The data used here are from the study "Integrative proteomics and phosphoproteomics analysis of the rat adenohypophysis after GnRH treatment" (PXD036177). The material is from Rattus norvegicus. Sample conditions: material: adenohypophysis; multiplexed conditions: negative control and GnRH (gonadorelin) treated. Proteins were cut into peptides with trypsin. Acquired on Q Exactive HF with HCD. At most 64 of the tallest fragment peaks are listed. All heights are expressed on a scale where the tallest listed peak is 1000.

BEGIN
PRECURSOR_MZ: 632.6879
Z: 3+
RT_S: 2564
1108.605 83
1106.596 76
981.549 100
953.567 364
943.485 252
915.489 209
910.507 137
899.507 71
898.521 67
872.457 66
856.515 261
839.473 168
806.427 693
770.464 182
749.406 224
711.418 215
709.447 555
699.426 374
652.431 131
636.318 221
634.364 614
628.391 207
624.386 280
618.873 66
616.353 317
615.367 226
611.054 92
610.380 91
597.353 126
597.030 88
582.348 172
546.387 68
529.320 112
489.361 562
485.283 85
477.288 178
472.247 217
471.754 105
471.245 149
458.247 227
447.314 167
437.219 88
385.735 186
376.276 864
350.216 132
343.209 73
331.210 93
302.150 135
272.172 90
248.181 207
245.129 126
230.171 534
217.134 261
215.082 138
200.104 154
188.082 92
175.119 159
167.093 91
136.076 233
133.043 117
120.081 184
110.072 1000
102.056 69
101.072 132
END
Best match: (tmt)-YNELGHPFGYLK(tmt)
Conf.: high
Close rivals: n/a
Protein's organism: Rattus norvegicus
Fragment matches: 376.276 y1 +K(tmt); 489.361 y2 +L; 652.431 y3 +Y; 709.447 y4 +G; 856.515 y5 +F; 953.567 y6 +P; 477.288 y6 2+; 636.318 b3 +(tmt)-YNE; 749.406 b4 +L; 806.427 b5 +G; 943.485 b6 +H; 472.247 b6 2+; 915.489 a6; 217.134 int PF-CO; 245.129 int PF; 302.150 int PFG; 102.056 Imm-E; 110.072 Imm-H; 120.081 Imm-F; 136.076 Imm-Y; 230.171 cleaved tag